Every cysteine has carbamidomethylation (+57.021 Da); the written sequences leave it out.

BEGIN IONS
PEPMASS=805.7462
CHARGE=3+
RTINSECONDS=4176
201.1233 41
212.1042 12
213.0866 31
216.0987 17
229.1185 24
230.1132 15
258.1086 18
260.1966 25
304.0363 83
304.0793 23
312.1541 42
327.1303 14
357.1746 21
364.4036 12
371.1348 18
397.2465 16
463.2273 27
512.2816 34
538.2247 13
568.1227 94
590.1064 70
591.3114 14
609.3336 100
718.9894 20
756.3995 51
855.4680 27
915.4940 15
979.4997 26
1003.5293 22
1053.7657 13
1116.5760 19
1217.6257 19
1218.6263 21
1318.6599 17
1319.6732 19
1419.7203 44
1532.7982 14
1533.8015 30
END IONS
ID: VEQTNPDVITTTNFVFPHDIK [0.99]
Elemental formula: C109H167N27O35
Calculated mass: 2414.2118 Da
Mass error: +2.1 ppm
Matched intensity: 59%
Neutral mass: 2414.217 Da
Residues the ladder does not order: V1-E2, N5-V8, N13-F14, H18-D19, I20-K21
Assignments: 201.12 a2; 213.09 internal-PD; 216.10 internal-TN; 229.12 b2; 230.11 internal-QT; 258.11 internal-EQ; 260.20 y2; 312.15 internal-PDV; 327.13 internal-NPD; 357.17 b3; 463.23 internal-PHDI; 512.28 y4; 609.33 y5; 756.40 y6; 855.47 y7; 979.50 y17(2+); 1116.58 y9; 1217.63 y10; 1218.63 y10 13C; 1318.66 y11; 1319.67 y11 13C; 1419.72 y12; 1532.80 y13

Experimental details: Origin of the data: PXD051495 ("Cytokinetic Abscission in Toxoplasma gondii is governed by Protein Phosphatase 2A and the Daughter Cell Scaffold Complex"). Sampled organism(s): Toxoplasma gondii. Enzyme: trypsin. Spectrometer: Q Exactive HF.